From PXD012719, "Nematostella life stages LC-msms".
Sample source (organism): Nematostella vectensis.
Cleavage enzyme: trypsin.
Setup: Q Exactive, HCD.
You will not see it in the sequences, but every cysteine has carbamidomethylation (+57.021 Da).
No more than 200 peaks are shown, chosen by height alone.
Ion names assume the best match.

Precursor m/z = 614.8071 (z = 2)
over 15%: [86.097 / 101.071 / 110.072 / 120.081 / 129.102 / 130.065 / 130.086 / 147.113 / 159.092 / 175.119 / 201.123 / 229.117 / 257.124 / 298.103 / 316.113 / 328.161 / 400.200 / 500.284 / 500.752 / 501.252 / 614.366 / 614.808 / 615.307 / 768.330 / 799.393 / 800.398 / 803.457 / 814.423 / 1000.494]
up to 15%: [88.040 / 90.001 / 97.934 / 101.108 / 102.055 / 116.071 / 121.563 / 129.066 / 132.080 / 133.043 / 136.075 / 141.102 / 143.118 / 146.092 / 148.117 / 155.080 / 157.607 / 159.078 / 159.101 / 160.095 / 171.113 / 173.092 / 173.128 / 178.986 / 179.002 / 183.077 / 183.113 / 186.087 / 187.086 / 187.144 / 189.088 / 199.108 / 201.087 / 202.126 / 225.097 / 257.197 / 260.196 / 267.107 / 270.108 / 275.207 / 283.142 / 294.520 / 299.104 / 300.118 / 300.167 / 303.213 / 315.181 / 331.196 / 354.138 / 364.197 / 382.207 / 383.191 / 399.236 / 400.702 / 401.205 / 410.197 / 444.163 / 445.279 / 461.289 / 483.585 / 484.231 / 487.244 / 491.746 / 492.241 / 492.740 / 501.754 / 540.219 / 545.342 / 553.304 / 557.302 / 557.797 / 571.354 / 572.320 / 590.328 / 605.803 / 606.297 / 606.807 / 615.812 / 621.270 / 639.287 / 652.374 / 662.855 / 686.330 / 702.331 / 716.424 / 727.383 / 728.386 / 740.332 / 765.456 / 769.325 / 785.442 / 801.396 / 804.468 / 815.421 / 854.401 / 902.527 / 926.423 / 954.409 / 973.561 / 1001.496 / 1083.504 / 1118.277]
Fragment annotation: 86.10 (immonium L/I); 88.04 (a1); 101.11 (immonium K); 102.06 (immonium E); 110.07 (immonium H); 129.10 (y1-H2O); 130.09 (y1-NH3); 147.11 (y1); 148.12 (y1 isotope); 159.09 (immonium W); 160.10 (immonium W isotope); 201.12 (a2); 202.13 (a2 isotope); 225.10 (internal SH); 229.12 (b2); 257.20 (y2-H2O); 267.11 (internal HE); 275.21 (y2); 315.18 (internal WK); 354.14 (internal SHE); 364.20 (y5++); 461.29 (y3); 491.75 (y7-H2O++); 492.24 (y7-NH3++); 492.74 (y7-NH3++ isotope); 500.75 (y7++); 501.25 (y7++ isotope); 501.75 (y7++ 2nd isotope); 540.22 (internal WSHE); 572.32 (y4-H2O); 590.33 (y4); 605.80 (precursor-H2O++); 606.30 (precursor-NH3++); 614.81 (precursor++); 639.29 (b5); 727.38 (y5); 728.39 (y5 isotope); 740.33 (a6); 768.33 (b6); 814.42 (y6); 815.42 (y6 isotope); 954.41 (b7); 1000.49 (y7); 1001.50 (y7 isotope)
Possible sequences:
- DLWSHEWKK	99%
Calculated monoisotopic mass: 1227.6037 Da; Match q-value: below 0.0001
Likely also present: EADIPSDPVER, 2+, precursor 614.30. Ions: 175.12 (y1); 201.09 (b2); 316.11 (b3); 500.28 (y4); 615.31 (y5); 799.39 (y7)